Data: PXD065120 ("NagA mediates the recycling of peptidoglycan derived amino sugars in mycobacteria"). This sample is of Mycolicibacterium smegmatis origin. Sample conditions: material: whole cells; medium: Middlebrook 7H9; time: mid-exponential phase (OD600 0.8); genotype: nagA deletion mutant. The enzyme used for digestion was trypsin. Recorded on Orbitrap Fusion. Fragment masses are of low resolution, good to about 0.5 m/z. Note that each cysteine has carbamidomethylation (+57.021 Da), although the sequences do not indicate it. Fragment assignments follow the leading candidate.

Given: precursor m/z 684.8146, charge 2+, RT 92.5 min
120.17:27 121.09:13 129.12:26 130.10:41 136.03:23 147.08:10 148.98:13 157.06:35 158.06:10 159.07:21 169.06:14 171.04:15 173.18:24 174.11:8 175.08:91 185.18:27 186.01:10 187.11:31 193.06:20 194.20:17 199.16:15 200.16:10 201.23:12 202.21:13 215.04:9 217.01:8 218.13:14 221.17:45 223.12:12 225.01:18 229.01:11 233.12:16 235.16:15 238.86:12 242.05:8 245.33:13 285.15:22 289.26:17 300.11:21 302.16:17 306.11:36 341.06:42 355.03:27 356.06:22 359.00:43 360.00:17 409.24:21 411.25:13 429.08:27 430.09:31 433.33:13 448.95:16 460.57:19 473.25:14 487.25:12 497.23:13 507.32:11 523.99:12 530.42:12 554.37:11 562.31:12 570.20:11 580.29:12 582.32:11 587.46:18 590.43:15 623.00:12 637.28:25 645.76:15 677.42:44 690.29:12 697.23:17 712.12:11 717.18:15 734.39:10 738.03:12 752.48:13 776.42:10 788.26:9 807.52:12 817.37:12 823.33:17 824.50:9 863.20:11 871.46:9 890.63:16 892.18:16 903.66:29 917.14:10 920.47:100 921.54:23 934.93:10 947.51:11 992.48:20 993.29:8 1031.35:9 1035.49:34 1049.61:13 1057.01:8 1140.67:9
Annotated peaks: 175.08 y1, 409.24 y3, 637.28 y5, 752.48 y6, 823.33 y7, 920.47 y8, 1035.49 y9, 157.06 y1-H2O, 734.39 y6-H2O, 306.11 a2, 159.07 immonium W, 824.50 y7 iso1, 921.54 y8 iso1
Leading candidate: FWDPADIDFSR
Posterior probability: 99%
Lower-ranked matches: -
Calculated mass: 1367.6146 Da; Precursor mass error: +0.0 ppm; Intensity explained: 23%; Bond coverage: 7 of 10; From protein: R2-like ligand binding oxidase (nrdB, A0QPD3); Residues: 31-41; Observed mass: 1367.615 Da; Order taken from the database: F1-W2, I7-D8, F9-S10